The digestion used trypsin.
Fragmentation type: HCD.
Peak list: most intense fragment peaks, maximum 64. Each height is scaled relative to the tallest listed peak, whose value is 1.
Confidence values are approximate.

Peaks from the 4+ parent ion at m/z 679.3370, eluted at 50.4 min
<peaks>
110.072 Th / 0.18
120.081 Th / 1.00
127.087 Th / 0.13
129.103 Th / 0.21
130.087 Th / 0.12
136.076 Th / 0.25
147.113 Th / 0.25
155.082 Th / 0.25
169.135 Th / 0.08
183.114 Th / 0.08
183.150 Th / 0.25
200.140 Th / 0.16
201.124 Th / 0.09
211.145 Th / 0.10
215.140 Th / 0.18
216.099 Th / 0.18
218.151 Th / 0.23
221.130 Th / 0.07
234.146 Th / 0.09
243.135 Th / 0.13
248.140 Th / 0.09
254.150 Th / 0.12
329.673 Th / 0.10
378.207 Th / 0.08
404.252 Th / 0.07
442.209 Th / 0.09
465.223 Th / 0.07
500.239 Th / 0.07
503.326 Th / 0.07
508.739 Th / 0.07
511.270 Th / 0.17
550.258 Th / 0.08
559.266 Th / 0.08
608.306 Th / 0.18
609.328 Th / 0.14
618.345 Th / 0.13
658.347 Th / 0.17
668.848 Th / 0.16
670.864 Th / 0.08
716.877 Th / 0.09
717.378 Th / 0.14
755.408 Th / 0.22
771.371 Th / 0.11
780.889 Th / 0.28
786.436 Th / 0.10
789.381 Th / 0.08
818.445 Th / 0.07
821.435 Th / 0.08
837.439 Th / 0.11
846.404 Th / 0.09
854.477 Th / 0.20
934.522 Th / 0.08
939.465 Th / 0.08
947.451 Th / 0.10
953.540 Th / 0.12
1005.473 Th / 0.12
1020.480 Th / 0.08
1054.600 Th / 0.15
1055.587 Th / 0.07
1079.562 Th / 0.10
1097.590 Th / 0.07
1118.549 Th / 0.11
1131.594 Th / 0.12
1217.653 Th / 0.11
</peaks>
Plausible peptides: {"PIYHFMGTSTFSQYTVVHDVSVAK": "99%"}
Precursor mass error: -0.8 ppm
Bonds covered: 17 of 23
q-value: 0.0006
Residues whose order the peaks leave open: P1-I2, Y3-H4, S9-F11, S12-Q13, S21-V22
Peak assignments: 110.07 -> immonium H | 120.08 -> immonium F | 129.10 -> y1-18 | 130.09 -> y1-17 | 136.08 -> immonium Y | 147.11 -> y1 | 183.15 -> a2 | 200.14 -> y2-18 | 201.12 -> y2-17 | 211.15 -> b2 | 216.10 -> int(SQ) | 218.15 -> y2 | 329.67 -> b5^2+ | 378.21 -> y7^2+ | 404.25 -> y4 | 465.22 -> b8-18^2+ | 503.33 -> y5 | 508.74 -> b9-18^2+ | 511.27 -> b4 | 559.27 -> b10-18^2+ | 609.33 -> y11^2+ | 618.35 -> y6 | 658.35 -> b5 | 716.88 -> y13^2+ | 717.38 -> y13^2+ isotope | 755.41 -> y7 | 771.37 -> b6-18 | 789.38 -> b6 | 837.44 -> y8-17 | 846.40 -> b7 | 854.48 -> y8 | 947.45 -> b8 | 953.54 -> y9 | 1020.48 -> y19-17^2+ | 1054.60 -> y10 | 1217.65 -> y11